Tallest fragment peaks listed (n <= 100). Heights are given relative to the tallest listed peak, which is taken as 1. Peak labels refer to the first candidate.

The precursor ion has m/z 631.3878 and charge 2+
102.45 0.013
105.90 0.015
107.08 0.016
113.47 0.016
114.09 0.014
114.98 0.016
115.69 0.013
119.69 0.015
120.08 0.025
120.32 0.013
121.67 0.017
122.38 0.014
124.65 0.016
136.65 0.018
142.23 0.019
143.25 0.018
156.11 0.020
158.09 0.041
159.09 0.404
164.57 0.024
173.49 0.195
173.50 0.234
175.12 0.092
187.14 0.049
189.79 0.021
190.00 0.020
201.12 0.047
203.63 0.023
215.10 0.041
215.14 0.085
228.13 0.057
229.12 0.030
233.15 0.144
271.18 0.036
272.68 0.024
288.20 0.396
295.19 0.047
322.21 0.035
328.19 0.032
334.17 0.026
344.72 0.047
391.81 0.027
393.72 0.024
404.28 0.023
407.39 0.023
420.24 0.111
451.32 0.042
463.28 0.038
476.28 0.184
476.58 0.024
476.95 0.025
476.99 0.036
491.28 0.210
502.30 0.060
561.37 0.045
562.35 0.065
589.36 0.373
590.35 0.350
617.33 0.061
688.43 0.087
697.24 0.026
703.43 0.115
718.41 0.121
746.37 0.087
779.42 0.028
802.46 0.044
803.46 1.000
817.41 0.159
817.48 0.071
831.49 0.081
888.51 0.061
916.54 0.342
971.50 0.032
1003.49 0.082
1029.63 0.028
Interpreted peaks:
mz,ion
233.15,y(2)+ +TL
476.28,b(2)+ +(tmtpro)-GN
589.36,b(3)+ +L
688.43,b(4)+ +V
803.46,b(5)+ +D
916.54,b(6)+ +L
1029.63,b(7)+ +I
114.09,y(1)-H2O+
215.14,y(2)-H2O+
561.37,a(3)+
328.19,int. LVD
Likeliest peptide: (tmtpro)-GNLVDLITL
ID confidence: 0.99
Mods: a TMTpro tag on the N-terminus | Calculated mass: 1260.7614 Da | Precursor error: -0.3 ppm | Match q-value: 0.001

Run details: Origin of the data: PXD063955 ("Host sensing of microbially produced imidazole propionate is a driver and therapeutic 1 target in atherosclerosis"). Organism(s): Mus musculus. Cleavage enzyme: trypsin. Which instrument and fragmentation? Orbitrap Fusion and HCD.